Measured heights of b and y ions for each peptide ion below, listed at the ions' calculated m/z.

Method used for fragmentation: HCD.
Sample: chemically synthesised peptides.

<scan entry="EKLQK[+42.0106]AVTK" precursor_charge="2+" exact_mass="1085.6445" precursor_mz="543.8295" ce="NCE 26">
<m_z>147.113 248.160 258.145 347.229 370.719 371.229 415.261 418.266 420.253 470.777 479.308 499.287 588.372 669.393 716.430 740.430 829.514 839.499 940.546</m_z>
<relInt>27 56 16 15 2 33 10 26 2 5 52 5 45 4 53 4 100 14 9</relInt>
<assignment>"y1" "y2" "b2" "y3" "b6++" "b3" "y7++" "y4" "b7++" "b8++" "y8++" "b4" "y5" "b5" "y6" "b6" "y7" "b7" "b8"</assignment>
</scan>

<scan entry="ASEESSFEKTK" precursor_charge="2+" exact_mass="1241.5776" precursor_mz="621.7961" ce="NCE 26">
<m_z>147.113 159.076 248.160 288.119 376.255 413.719 417.162 478.240 504.194 505.298 542.761 586.278 652.366 738.294 739.398 826.430 867.337 955.473 995.432 1084.516 1096.479 1171.548</m_z>
<relInt>17 27 23 14 26 3 24 14 7 14 100 99 24 3 39 94 9 61 4 31 13 4</relInt>
<assignment>"y1" "b2" "y2" "b3" "y3" "y7++" "b4" "y8++" "b5" "y4" "y9++" "y10++" "y5" "b7" "y6" "y7" "b8" "y8" "b9" "y9" "b10" "y10"</assignment>
</scan>

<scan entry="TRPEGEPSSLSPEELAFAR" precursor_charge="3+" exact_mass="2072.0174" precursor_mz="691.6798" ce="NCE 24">
<m_z>175.119 246.156 258.156 384.188 393.224 427.704 464.262 466.745 471.220 484.251 510.261 527.762 541.273 571.278 577.346 619.804 670.315 684.326 702.362 706.388 748.847 805.389 835.431 840.907 854.400 908.442 932.484 941.432 1019.516 1054.516 1132.600 1141.548 1219.632</m_z>
<relInt>3 4 4 3 8 3 14 100 9 2 32 18 1 50 10 2 26 2 7 13 4 3 9 2 7 2 96 18 33 17 3 28 2</relInt>
<assignment>"y1" "y2" "b2" "b7++" "y3" "b8++" "y4" "y8++" "b9++" "b4" "y9++" "b10++" "b5" "b11++" "y5" "b12++" "b6" "b13++" "y13++" "y6" "b14++" "b15++" "y7" "b16++" "b8" "y17++" "y8" "b9" "y9" "b10" "y10" "b11" "y11"</assignment>
</scan>

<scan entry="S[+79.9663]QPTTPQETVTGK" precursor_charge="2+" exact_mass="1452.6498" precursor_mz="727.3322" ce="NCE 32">
<m_z>147.113 204.134 296.064 305.182 404.250 430.230 480.753 505.298 579.804 634.341 762.399 859.452 960.500 1061.547 1158.600</m_z>
<relInt>4 10 6 17 5 8 7 8 55 8 4 100 29 28 62</relInt>
<assignment>"y1" "y2" "b2" "y3" "y4" "y8++" "y9++" "y5" "y11++" "y6" "y7" "y8" "y9" "y10" "y11"</assignment>
</scan>

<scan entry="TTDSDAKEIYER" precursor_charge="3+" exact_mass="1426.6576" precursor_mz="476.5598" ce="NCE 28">
<m_z>203.103 304.162 419.227 454.745 467.225 512.259 555.775 580.309 613.288 663.812 709.352 837.446 908.484 1023.511</m_z>
<relInt>13 4 4 24 15 7 28 14 100 48 28 7 4 2</relInt>
<assignment>"b2" "y2" "y6++" "y7++" "y3" "y8++" "y9++" "y4" "y10++" "y11++" "y5" "y6" "y7" "y8"</assignment>
</scan>

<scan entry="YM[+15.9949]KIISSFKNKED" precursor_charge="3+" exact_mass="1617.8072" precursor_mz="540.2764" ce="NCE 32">
<m_z>134.045 311.106 317.164 333.188 390.698 391.182 434.214 439.201 477.730 505.225 534.272 552.285 590.814 633.320 654.862 665.369 678.871 728.379 780.389 867.421 954.453 1067.537</m_z>
<relInt>32 30 5 5 10 12 10 10 25 27 50 20 32 35 100 8 8 15 12 18 27 25</relInt>
<assignment>"y1" "b2" "y5++" "b5++" "y6++" "y3" "y7++" "b3" "y8++" "y4" "y9++" "b4" "y10++" "y5" "y11++" "b5" "b11++" "y12++" "y6" "y7" "y8" "y9"</assignment>
</scan>

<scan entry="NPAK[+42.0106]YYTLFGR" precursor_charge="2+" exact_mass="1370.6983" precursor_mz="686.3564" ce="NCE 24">
<m_z>175.119 212.103 232.140 283.140 379.209 453.246 492.293 545.290 580.809 593.341 616.309 629.335 756.404 779.372 880.420 919.467 993.504 1089.573 1140.572 1160.610</m_z>
<relInt>2 25 15 16 18 35 12 4 16 22 14 100 44 6 3 84 2 42 3 16</relInt>
<assignment>"y1" "b2" "y2" "b3" "y3" "b4" "y4" "y8++" "y9++" "y5" "b5" "y10++" "y6" "b6" "b7" "y7" "b8" "y8" "b9" "y9"</assignment>
</scan>